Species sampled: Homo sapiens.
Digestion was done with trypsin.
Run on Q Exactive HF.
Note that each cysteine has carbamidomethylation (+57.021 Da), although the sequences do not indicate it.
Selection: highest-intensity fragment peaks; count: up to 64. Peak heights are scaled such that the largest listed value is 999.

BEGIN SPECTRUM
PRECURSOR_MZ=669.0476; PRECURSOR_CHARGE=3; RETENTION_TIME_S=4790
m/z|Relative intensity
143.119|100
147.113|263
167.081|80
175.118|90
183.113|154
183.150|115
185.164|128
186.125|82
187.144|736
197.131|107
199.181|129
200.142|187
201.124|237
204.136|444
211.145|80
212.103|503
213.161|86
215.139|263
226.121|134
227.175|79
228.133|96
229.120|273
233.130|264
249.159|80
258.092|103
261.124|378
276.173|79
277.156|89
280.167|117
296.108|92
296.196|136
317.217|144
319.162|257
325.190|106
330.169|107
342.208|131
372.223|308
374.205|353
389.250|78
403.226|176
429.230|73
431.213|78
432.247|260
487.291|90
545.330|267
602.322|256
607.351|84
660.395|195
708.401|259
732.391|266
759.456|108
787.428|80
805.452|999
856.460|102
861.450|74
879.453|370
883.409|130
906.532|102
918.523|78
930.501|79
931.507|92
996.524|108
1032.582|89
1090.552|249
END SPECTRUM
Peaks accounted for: 147.113 y1 | 204.136 y2 | 317.217 y3 | 660.395 y6 | 759.456 y7 | 906.532 y8 | 215.139 b2 | 431.213 b4 | 186.125 y2-H2O | 429.230 y4-NH3 | 197.131 b2-H2O | 187.144 a2 | 330.169 int. ITD
Proposed sequence: TITDIVLNGTAFVTLEIGK
Certainty: 90%
Theoretical neutral mass: 2004.1143 Da
Intensity explained: 23%
From protein: 2,4-dienoyl-CoA reductase [(3E)-enoyl-CoA-producing], mitochondrial (DECR1, Q16698)
Protein positions: 163-181
Organism: Homo sapiens
Neutral mass: 2004.121 Da
Order not fixed by the main ion series: T1-I2, T3-D4, I5-A11, T14-E16
Likely also present: FKLDLDFPNLPYLLDGK [z=3] - 276.173 b2 | 319.162 y3 | 432.247 y4 | 545.330 y5 | 732.391 b6 | 805.452 y7 | 1090.552 b9